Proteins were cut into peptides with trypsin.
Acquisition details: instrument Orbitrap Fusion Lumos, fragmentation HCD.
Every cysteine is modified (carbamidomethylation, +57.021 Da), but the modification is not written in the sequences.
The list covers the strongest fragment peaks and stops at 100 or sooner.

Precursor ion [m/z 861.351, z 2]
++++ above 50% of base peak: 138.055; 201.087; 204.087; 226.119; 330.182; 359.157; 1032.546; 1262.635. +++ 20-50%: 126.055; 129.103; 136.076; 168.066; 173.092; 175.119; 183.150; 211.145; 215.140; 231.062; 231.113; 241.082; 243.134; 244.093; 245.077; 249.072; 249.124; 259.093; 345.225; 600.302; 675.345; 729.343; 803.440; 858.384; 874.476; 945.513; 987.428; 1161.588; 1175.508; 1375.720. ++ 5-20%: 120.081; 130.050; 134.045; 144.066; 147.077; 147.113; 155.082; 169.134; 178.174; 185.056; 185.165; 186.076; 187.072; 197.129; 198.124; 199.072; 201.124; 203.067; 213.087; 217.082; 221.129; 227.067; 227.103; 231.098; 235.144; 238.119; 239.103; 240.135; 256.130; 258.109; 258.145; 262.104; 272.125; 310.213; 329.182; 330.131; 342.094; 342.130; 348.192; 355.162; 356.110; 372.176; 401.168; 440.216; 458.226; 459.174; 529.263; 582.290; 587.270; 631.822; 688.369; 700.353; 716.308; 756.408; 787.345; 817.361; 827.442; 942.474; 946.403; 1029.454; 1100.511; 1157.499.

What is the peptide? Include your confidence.
AEAEKAEEELEEDDD, near certain, 99%

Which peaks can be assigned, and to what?
| m/z | ion |
|---|---|
| 201.087 | b2 |
| 231.062 | y2-H2O |
| 173.092 | a2 |
| 987.428 | b9 |
| 249.072 | y2 |
| 600.302 | b6 |
| 858.384 | b8 |
| 729.343 | b7 |
| 272.125 | b3 |
| 582.290 | b6-H2O |
| 134.045 | y1 |
| 401.168 | b4 |
| 529.263 | b5 |
| 1100.511 | b10 |

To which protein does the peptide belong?
Mitochondrial import receptor subunit TOM22 homolog (Tomm22, Q9CPQ3, Mus musculus), residues 23 to 37.

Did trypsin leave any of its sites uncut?
Missed cleavages: 1; C-terminal to K5.

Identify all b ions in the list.
b2, b3, b4, b5, b6, b7, b8, b9 and b10.